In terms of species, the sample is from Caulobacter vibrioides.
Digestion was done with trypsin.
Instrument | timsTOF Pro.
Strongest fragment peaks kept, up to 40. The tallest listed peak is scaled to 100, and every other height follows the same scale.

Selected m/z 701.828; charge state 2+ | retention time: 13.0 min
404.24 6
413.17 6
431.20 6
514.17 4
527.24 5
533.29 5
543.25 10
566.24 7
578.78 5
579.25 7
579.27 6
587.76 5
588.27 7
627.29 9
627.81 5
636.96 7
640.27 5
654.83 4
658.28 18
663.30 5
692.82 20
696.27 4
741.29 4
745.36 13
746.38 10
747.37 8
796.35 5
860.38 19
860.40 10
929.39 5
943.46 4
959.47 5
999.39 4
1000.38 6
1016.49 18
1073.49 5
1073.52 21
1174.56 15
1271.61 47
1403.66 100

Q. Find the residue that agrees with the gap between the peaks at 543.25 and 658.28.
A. The gap equals 115.03 and corresponds to aspartate (D), which has a residue mass of 115.03.

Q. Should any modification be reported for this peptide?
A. No, nothing to report.

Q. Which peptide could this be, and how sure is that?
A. MPTGGVDPDEASVK
Posterior probability: 99%

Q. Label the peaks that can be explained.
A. y4 404.24; y5 +E 533.29; y7 +PD 745.36; y8 +D 860.40; y9 +V 959.47; y10 +G 1016.49; y11 +G 1073.52; y12 +T 1174.56; y13 +P 1271.61; b6 543.25; b7 +D 658.28; y12-H2O^2 578.78; y12-NH3^2 579.27; y13-H2O^2 627.29; y13-NH3^2 627.81; b7-H2O 640.27; prec-H2O^2 692.82; int(PDEA) 413.17; int(PTGGVD) 527.24

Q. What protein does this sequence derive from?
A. Bifunctional 4-hydroxy-2-oxoglutarate aldolase/2-dehydro-3-deoxy-phosphogluconate aldolase (B7Z12_19905, A0A258CS53), residues 163 to 176; the same sequence is also encoded elsewhere (other genes: 1).

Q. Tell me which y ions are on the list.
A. y4, y5, y7, y8, y9, y10, y11, y12 and y13.